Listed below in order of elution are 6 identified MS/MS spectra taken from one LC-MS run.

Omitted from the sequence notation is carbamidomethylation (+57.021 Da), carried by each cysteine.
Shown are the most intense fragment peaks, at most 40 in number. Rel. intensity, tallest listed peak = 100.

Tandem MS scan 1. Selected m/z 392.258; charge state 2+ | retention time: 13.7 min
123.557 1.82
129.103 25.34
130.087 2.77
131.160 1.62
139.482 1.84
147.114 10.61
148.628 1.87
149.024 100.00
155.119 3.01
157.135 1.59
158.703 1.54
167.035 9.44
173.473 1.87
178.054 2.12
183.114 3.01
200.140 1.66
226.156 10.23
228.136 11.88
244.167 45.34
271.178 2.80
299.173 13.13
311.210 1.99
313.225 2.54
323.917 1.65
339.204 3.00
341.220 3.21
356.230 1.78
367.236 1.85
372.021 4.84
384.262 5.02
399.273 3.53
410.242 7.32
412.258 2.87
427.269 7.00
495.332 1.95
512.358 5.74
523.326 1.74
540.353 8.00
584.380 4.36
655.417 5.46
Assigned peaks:
- 129.103: y1-H2O
- 130.087: y1-NH3
- 147.114: y1
- 183.114: b2-NH3
- 200.140: b2
- 226.156: y2-H2O
- 228.136: internal AGV
- 244.167: y2
- 299.173: internal AGVA
- 339.204: b4-NH3
- 341.220: internal GVAI
- 356.230: b4
- 399.273: a5
- 410.242: b5-NH3
- 427.269: b5
- 512.358: a6
- 523.326: b6-NH3
- 540.353: b6
- 584.380: y6
- 655.417: y7
Possible sequences:
* KAGVAIPK (confidence 99%)

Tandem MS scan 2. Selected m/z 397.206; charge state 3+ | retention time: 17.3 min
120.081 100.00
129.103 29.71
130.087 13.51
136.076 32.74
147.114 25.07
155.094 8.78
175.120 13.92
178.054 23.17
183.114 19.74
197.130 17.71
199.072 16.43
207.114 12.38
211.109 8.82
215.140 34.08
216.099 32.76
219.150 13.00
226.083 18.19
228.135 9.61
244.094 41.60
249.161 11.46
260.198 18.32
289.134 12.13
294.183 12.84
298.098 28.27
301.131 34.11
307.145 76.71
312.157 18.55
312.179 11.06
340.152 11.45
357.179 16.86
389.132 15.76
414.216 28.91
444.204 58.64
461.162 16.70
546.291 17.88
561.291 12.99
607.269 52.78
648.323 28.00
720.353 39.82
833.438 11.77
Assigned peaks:
- 129.103: y1-H2O
- 130.087: y1-NH3
- 136.076: immonium Y
- 147.114: y1
- 211.109: b2-NH3
- 228.135: b2
- 289.134: y2-H2O
- 307.145: y2
- 340.152: b3-NH3
- 357.179: b3
- 414.216: internal IYH
- 444.204: y3
- 461.162: internal YHC
- 607.269: y4
- 720.353: y5
- 833.438: y6
Possible sequences:
* LNEIIYHCK (confidence 99%)

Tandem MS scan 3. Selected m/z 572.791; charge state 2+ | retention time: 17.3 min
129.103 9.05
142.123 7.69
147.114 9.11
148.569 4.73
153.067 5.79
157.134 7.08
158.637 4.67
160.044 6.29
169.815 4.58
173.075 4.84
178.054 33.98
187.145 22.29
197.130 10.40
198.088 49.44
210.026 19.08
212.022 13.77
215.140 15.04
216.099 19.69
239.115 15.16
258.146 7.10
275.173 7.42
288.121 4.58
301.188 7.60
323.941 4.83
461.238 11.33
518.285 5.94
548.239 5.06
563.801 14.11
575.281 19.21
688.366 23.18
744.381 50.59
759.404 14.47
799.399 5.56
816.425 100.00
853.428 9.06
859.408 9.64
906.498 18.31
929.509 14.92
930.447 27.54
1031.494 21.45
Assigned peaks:
- 129.103: y1-H2O
- 147.114: y1
- 187.145: a2
- 197.130: b2-H2O
- 215.140: b2
- 258.146: y2-H2O
- 288.121: internal TAD
- 518.285: y4
- 744.381: y6
- 859.408: y7
- 930.447: y8
- 1031.494: y9
Possible sequences:
* ITADPELEEK (confidence 99%)

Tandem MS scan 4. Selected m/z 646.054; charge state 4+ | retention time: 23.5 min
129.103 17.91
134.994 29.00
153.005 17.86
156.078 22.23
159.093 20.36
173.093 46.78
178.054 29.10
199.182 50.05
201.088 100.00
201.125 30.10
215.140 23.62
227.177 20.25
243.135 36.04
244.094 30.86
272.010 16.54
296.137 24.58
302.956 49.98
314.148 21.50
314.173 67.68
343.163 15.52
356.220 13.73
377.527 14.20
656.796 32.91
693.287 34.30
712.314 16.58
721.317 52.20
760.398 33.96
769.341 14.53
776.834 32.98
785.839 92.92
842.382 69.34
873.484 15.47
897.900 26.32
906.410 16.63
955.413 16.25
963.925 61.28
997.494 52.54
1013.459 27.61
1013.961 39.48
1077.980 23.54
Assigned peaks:
- 156.078: y1
- 173.093: a2
- 199.182: internal LI-CO
- 201.088: b2
- 215.140: internal EL-CO
- 227.177: internal LI
- 243.135: internal EL
- 244.094: internal DQ
- 296.137: y3-H2O
- 314.148: y3
- 314.173: b3
- 343.163: internal VDQ
- 356.220: internal ELI
- 656.796: y13(2+)
- 712.314: y7
- 721.317: y14(2+)
- 769.341: y8
- 776.834: y15-H2O(2+)
- 785.839: y15(2+)
- 842.382: y16(2+)
- 897.900: y17-NH3(2+)
- 906.410: y17(2+)
- 955.413: y10
- 963.925: y18(2+)
- 1013.459: y19(2+)
- 1013.961: y19(2+) iso1
- 1077.980: y20(2+)
Possible sequences:
* AELIEVDQLEESNRGEGGFGHTGH (confidence 99%)

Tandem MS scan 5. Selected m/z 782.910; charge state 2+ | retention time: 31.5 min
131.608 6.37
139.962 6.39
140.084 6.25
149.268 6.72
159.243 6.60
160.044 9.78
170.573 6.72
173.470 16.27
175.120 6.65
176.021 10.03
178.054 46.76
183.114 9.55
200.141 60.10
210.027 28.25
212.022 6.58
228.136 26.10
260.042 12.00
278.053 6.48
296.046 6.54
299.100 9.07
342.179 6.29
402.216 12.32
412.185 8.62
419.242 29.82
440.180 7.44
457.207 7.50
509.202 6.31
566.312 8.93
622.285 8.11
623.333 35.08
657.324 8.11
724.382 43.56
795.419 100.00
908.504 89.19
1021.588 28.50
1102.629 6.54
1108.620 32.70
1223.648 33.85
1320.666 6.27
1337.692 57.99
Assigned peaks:
- 175.120: y1
- 200.141: a2
- 228.136: b2
- 342.179: b3
- 402.216: y3-NH3
- 419.242: y3
- 440.180: b4-NH3
- 457.207: b4
- 566.312: y4
- 623.333: y5
- 657.324: b6
- 724.382: y6
- 795.419: y7
- 908.504: y8
- 1021.588: y9
- 1108.620: y10
- 1223.648: y11
- 1320.666: y12-NH3
- 1337.692: y12
Possible sequences:
* NLNDSLIATGFPFR (confidence 99%)

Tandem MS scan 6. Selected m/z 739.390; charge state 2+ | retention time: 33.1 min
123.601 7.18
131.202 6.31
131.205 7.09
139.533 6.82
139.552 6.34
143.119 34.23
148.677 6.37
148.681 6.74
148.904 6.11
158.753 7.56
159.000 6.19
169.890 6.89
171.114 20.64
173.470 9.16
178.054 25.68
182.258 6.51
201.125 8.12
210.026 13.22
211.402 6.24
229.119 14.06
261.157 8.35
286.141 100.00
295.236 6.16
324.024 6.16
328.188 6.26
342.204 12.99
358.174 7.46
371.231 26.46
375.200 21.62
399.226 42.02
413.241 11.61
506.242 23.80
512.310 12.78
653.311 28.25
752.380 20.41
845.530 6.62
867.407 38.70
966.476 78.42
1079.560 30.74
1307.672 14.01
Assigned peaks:
- 143.119: a2
- 171.114: b2
- 201.125: internal DL-CO
- 229.119: internal DL
- 261.157: y2
- 286.141: b3
- 328.188: internal VDL
- 342.204: internal DLI
- 358.174: y3-NH3
- 371.231: a4
- 375.200: y3
- 399.226: b4
- 506.242: y4
- 512.310: b5
- 653.311: y5
- 752.380: y6
- 867.407: y7
- 966.476: y8
- 1079.560: y9
- 1307.672: y11
Possible sequences:
* AVDLIVDVFMNNK (confidence 99%)

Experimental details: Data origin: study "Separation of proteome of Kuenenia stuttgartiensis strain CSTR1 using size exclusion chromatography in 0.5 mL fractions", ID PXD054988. Organism(s): Candidatus Kuenenia stuttgartensis. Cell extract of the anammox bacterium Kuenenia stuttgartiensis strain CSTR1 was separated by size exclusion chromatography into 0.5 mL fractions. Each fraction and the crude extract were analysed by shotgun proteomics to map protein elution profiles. Sample details: run type: fraction series; strain: CSTR1; material: cell extract; extract: size exclusion fraction F18 (0.5 mL); fraction: F18. Proteolysis: trypsin. Acquisition details: instrument Orbitrap Fusion, fragmentation HCD.